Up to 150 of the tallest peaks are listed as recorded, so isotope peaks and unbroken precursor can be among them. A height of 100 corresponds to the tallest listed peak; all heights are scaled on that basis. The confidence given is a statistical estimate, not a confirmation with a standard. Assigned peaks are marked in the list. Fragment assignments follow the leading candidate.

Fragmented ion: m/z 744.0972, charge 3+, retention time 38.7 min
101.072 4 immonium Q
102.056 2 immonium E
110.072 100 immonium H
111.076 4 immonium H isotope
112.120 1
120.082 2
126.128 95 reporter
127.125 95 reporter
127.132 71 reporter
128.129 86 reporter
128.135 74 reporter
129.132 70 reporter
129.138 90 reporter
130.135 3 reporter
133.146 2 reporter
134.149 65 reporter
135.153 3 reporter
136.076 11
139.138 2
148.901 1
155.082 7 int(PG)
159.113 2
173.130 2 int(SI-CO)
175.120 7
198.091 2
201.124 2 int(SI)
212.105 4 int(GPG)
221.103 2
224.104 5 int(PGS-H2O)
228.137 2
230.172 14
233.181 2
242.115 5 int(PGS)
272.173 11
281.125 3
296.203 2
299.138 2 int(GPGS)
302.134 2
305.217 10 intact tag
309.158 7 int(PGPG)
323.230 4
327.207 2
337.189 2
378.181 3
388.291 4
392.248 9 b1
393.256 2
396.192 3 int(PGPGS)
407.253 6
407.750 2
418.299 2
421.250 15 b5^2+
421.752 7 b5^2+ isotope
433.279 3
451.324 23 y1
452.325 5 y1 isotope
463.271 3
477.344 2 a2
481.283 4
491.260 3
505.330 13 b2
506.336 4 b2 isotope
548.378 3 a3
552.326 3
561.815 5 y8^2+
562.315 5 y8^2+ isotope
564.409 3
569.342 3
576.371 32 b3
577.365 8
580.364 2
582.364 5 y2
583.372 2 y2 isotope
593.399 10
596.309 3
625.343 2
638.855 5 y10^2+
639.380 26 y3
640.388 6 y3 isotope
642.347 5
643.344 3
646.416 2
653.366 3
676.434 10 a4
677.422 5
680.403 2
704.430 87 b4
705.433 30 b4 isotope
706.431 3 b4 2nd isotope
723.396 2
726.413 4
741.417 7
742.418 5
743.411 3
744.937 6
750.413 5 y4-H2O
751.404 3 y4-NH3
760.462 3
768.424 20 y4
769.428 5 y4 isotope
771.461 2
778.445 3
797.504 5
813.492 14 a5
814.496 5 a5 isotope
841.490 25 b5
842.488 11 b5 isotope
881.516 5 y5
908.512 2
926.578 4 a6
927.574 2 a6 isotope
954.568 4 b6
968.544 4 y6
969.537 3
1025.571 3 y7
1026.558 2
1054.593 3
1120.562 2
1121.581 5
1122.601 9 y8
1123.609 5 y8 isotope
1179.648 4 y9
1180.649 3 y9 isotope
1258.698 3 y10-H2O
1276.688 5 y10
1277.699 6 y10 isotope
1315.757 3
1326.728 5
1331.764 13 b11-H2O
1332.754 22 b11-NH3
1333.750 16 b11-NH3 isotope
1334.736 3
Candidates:
  (tmtpro)-SLAQHIPGPGSIEGMK(tmtpro)	90%
Mods: a TMTpro tag on the N-terminus and a TMTpro tag on K16 | Chemical formula: C86[13C]14H166N22[15N]4O28S | Calculated mass: 2229.2437 Da | Precursor error: +11.7 ppm | Share of listed intensity explained: 85% | Bond coverage: 15 of 15 | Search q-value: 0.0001 | Protein: Syntaxin-binding protein 5-like (Stxbp5l, Q5DQR4) | Protein's organism: Mus musculus | Neutral mass: 2229.270 Da

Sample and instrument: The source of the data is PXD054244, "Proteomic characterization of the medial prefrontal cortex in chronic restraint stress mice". The sample material stems from Mus musculus. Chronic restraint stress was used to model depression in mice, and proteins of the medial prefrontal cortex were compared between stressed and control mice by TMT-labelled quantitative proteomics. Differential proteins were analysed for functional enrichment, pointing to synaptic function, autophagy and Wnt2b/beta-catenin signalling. Conditions of this sample: material: medial prefrontal cortex. The digestion used trypsin. Source instrument: Orbitrap Fusion Lumos.